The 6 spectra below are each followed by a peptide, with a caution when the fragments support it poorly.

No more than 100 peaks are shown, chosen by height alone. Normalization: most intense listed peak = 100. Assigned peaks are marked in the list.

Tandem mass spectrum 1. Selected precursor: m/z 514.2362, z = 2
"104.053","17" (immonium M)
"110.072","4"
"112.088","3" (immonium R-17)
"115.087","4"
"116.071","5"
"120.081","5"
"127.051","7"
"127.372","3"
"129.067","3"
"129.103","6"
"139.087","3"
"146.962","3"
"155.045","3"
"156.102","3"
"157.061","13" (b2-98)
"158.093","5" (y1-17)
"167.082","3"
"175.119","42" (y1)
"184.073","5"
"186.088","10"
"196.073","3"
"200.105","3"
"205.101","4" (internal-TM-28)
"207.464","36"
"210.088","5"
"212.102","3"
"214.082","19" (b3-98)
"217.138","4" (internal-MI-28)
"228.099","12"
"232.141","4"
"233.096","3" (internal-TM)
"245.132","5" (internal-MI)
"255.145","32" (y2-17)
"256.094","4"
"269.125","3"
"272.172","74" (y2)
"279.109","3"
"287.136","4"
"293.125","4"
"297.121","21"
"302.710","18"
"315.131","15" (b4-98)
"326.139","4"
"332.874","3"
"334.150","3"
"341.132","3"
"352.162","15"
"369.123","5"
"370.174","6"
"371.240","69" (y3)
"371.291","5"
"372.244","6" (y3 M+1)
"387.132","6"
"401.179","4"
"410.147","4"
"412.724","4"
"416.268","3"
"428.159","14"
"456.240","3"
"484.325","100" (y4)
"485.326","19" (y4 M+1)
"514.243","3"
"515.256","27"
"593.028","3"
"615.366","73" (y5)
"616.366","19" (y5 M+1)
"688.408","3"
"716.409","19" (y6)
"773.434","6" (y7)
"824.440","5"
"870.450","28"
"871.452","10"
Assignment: SS(ph)GTMIVPR
How sure: 0.70
Runners-up: S(ph)SGTMIVPR [0.25]
The peaks do not settle the modification site.

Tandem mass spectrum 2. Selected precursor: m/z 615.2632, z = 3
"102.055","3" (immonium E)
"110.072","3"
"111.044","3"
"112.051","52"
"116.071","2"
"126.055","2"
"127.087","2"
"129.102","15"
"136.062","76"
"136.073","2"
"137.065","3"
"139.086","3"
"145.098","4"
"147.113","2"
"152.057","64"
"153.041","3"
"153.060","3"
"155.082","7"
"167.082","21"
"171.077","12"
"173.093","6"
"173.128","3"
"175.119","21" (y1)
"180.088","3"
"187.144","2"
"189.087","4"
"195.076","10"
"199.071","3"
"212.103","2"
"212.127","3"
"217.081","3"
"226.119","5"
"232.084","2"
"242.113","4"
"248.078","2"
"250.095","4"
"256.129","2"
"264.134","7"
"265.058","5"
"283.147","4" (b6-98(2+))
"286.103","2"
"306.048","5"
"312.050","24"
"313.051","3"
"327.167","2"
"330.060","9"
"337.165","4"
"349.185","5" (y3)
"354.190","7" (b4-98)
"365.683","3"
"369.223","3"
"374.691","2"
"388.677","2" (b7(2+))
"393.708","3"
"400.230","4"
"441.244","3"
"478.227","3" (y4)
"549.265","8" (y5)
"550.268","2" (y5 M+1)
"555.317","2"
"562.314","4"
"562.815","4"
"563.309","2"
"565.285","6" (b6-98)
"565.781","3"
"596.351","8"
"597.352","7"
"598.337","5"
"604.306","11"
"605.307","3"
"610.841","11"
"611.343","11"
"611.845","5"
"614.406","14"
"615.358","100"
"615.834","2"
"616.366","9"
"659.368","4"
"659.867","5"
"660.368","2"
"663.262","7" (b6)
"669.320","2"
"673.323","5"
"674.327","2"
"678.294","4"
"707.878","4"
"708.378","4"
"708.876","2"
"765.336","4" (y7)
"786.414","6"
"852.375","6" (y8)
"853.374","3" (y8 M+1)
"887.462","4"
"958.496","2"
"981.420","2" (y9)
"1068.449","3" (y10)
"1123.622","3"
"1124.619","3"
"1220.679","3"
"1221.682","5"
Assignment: RAGS(ph)PNLSESSEAESSR
How sure: 0.90
Bonds covered: 9 of 16; Order not fixed by the main ion series: R1-N6, S11-E12

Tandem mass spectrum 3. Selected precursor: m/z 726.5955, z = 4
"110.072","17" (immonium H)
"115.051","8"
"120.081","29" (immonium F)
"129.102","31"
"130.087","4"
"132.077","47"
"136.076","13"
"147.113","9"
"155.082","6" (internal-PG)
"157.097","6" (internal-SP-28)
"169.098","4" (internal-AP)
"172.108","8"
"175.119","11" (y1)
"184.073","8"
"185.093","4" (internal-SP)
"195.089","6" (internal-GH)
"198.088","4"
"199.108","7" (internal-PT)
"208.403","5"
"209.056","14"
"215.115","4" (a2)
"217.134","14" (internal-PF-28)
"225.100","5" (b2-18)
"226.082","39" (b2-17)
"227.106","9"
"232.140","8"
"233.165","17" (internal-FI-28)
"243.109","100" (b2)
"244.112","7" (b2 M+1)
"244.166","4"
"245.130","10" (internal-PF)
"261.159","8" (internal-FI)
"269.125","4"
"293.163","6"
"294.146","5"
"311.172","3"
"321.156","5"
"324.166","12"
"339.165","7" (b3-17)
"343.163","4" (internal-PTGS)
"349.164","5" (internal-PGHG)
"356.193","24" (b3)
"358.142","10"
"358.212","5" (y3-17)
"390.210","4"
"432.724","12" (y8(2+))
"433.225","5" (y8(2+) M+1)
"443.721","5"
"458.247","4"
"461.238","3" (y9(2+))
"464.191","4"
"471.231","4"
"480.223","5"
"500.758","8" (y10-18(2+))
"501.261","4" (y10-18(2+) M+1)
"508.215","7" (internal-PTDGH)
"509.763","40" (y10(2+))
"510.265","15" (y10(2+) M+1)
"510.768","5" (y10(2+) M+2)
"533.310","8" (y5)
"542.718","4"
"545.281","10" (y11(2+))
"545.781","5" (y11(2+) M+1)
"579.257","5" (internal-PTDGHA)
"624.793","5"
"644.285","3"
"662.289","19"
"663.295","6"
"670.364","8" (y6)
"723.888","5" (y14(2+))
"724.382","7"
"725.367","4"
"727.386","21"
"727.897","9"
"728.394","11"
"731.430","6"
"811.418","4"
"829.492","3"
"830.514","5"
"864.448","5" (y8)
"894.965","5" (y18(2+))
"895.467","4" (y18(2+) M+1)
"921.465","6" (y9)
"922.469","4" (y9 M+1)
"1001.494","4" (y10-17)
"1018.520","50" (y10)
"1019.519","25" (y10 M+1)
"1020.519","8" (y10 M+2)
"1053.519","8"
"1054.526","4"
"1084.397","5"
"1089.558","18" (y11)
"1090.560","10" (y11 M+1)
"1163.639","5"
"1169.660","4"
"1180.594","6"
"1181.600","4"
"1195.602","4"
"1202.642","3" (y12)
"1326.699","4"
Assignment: NQIPTDGHAT(ph)PTGSPFIAPGHGHGTVTR
How sure: 0.70
Runners-up: NQIPT(ph)DGHATPTGSPFIAPGHGHGTVTR [0.10]; NQIPTDGHATPTGS(ph)PFIAPGHGHGTVTR [0.05]
The peaks do not settle the modification site.

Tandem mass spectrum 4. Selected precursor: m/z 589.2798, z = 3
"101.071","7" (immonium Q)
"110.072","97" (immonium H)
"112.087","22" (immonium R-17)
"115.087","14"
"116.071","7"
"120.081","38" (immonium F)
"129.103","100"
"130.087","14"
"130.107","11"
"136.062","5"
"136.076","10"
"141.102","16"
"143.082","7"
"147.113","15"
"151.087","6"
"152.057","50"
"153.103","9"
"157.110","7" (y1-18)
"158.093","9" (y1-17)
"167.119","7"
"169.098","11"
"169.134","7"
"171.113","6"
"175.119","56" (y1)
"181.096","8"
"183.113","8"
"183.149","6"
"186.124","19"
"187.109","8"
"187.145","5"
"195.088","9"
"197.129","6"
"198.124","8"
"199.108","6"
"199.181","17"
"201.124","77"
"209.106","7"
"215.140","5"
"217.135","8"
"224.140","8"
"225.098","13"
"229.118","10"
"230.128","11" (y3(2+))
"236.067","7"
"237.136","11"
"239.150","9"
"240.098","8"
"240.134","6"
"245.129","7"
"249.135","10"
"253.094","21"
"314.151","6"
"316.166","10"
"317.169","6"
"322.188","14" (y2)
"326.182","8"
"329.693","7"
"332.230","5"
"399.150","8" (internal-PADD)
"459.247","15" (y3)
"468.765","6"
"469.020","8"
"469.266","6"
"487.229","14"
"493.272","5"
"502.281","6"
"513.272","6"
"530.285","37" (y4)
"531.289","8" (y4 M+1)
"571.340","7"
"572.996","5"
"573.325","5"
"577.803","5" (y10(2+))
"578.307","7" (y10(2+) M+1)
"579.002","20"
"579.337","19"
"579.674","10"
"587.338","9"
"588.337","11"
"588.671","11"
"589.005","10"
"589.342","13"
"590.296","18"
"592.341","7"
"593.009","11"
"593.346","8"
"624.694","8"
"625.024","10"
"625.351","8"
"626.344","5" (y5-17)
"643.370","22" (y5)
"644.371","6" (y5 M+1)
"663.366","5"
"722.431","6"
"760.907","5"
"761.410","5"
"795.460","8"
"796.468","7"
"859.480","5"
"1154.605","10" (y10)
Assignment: TS(ph)SQKPADDLLAHFR
How sure: 0.50
Runners-up: TSS(ph)QKPADDLLAHFR [0.40]; T(ph)SSQKPADDLLAHFR [0.10]
The peaks do not settle the modification site.

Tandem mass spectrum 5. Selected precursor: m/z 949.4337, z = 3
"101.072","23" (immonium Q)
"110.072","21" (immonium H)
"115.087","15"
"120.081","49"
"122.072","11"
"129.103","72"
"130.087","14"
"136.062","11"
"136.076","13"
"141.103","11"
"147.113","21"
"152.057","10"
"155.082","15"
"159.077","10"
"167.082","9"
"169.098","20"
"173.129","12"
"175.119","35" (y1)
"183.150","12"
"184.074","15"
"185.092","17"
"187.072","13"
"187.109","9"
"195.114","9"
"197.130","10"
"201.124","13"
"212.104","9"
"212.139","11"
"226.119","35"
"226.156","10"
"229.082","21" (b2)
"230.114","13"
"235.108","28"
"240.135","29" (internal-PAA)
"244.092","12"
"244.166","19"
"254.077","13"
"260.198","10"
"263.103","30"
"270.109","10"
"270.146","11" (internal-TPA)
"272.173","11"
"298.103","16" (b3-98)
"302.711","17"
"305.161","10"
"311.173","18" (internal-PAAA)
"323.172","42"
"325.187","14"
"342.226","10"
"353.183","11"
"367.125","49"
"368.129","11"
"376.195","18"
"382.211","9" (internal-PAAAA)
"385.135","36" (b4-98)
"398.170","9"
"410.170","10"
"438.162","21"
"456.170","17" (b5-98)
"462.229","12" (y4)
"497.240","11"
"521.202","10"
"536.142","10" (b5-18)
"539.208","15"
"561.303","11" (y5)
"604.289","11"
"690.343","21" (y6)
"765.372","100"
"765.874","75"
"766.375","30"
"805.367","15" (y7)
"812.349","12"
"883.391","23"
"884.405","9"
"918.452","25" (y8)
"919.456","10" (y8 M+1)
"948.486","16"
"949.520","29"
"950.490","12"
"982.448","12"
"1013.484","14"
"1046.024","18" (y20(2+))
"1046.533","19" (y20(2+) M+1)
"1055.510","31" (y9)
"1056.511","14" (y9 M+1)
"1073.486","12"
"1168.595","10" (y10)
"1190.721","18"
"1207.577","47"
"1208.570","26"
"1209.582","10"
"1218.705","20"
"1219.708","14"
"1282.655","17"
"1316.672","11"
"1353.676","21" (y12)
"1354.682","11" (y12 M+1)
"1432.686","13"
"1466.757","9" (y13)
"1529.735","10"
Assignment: (ac)-ADS(ph)SATTPAAAADQLANLHLDEVTGER
How sure: 0.75
Runners-up: (ac)-ADSSATT(ph)PAAAADQLANLHLDEVTGER [0.10]; (ac)-ADSS(ph)ATTPAAAADQLANLHLDEVTGER [0.10]
The peaks do not settle the modification site.

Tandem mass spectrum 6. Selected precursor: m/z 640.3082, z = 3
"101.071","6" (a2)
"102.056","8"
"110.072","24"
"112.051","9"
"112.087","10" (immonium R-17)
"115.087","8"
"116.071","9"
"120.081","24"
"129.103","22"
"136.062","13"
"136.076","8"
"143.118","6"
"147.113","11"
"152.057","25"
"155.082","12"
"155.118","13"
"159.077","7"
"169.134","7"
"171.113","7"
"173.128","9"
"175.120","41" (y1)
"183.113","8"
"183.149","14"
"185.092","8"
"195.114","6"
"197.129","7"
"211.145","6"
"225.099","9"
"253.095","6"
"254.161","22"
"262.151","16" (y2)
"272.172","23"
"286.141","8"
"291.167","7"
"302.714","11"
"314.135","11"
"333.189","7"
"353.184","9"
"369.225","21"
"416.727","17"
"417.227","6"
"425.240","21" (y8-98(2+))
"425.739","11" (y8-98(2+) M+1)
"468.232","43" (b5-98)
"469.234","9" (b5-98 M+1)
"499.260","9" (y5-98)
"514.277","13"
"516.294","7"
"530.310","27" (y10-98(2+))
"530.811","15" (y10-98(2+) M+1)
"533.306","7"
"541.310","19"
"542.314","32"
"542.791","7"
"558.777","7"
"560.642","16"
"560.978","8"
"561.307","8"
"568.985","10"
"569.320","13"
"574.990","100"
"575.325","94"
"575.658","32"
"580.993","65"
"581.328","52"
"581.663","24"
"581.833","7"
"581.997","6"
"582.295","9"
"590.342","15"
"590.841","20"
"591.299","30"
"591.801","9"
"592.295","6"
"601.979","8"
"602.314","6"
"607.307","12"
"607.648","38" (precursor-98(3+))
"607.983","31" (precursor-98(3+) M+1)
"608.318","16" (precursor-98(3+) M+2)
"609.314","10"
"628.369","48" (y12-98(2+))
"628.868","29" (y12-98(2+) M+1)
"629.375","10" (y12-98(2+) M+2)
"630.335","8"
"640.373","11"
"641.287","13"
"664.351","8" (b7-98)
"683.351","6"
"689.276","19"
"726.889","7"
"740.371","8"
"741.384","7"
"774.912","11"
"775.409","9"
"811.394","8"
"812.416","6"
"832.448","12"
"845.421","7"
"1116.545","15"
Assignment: AGRNS(ph)PVPLPPRPAS(ph)SR
How sure: 0.80
Runners-up: AGRNS(ph)PVPLPPRPASS(ph)R [0.05]
The peaks do not settle the modification site.

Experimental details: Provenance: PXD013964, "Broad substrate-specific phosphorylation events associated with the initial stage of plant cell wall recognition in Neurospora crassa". Derived from Neurospora crassa. The protease here was trypsin. Instrument for these spectra: Q Exactive.